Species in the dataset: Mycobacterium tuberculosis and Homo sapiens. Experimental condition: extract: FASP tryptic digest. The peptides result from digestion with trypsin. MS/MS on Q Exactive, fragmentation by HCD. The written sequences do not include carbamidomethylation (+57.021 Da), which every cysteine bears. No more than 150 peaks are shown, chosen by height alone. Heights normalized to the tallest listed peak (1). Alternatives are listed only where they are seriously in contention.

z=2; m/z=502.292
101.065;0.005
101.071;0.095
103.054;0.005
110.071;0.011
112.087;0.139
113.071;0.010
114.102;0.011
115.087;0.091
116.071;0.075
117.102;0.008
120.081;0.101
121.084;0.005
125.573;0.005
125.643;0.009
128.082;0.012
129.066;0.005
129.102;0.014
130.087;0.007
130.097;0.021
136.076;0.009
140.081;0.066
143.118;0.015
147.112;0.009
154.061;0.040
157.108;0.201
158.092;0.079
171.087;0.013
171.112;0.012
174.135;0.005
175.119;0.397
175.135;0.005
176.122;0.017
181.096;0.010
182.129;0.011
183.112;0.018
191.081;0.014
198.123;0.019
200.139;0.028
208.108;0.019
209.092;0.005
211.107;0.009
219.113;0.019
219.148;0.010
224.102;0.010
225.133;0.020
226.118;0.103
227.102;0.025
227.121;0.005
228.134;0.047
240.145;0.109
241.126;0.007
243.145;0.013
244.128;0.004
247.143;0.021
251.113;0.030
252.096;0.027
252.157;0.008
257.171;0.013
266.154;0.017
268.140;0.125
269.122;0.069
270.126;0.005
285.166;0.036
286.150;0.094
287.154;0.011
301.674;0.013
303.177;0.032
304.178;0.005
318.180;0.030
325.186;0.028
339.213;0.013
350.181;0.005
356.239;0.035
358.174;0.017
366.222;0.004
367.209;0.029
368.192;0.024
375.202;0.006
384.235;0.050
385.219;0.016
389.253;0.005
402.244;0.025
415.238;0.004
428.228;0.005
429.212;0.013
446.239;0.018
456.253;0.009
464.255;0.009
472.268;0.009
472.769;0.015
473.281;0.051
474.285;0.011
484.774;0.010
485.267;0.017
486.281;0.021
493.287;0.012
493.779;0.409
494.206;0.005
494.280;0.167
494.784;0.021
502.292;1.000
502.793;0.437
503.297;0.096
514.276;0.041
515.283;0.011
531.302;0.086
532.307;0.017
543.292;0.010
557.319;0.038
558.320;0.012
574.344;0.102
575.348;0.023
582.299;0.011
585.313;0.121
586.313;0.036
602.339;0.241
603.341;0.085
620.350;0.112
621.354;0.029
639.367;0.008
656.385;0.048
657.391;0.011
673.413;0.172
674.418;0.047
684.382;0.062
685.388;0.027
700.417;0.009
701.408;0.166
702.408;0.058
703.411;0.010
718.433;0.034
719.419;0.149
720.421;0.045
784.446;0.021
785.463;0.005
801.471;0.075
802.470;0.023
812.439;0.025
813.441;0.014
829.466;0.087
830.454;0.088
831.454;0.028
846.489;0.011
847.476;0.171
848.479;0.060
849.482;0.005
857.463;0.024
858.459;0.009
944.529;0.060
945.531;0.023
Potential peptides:
1. RQVFAVQR [0.99]
Elemental formula: C44H74N16O11
Calculated mass: 1002.5723 Da
Explained intensity: 80%
Backbone bonds with an ion: 7 of 7
Source protein: Neutrophil elastase (ELANE, P08246)
Protein's organism: Homo sapiens
Order not shown by the fragments: none
What each peak is: 101.071 (imm Q) | 112.087 (imm R-17) | 120.081 (imm F) | 121.084 (imm F isotope) | 143.118 (int. AV-28) | 157.108 (y1-18) | 158.092 (y1-17) | 171.112 (int. AV) | 175.119 (y1) | 176.122 (y1 isotope) | 200.139 (int. QV-28) | 219.113 (int. FA) | 219.148 (int. VF-28) | 228.134 (int. QV) | 247.143 (int. VF) | 257.171 (a2) | 266.154 (b4^2) | 268.140 (b2-17) | 285.166 (b2) | 286.150 (y2-17) | 287.154 (y2-17 isotope) | 301.674 (b5^2) | 303.177 (y2) | 304.178 (y2 isotope) | 318.180 (int. VFA) | 356.239 (a3) | 366.222 (b3-18) | 367.209 (b3-17) | 375.202 (int. QVF) | 384.235 (b3) | 385.219 (y3-17) | 402.244 (y3) | 415.238 (b7^2) | 446.239 (int. QVFA) | 456.253 (y4-17) | 473.281 (y4) | 474.285 (y4 isotope) | 493.287 (parent-18^2) | 493.779 (parent-17^2) | 494.280 (parent-17^2 isotope) | 494.784 (parent-17^2 2nd isotope) | 502.292 (parent^2) | 502.793 (parent^2 isotope) | 503.297 (parent^2 2nd isotope) | 514.276 (b4-17) | 515.283 (b4-17 isotope) | 531.302 (b4) | 532.307 (b4 isotope) | 574.344 (a5) | 575.348 (a5 isotope) | 585.313 (b5-17) | 586.313 (b5-17 isotope) | 602.339 (b5) | 603.341 (b5 isotope) | 620.350 (y5) | 621.354 (y5 isotope) | 673.413 (a6) | 674.418 (a6 isotope) | 684.382 (b6-17) | 685.388 (b6-17 isotope) | 701.408 (b6) | 702.408 (b6 isotope) | 703.411 (b6 2nd isotope) | 719.419 (y6) | 720.421 (y6 isotope) | 801.471 (a7) | 802.470 (a7 isotope) | 812.439 (b7-17) | 813.441 (b7-17 isotope) | 829.466 (b7) | 830.454 (y7-17) | 831.454 (y7-17 isotope) | 847.476 (y7) | 848.479 (y7 isotope) | 849.482 (y7 2nd isotope)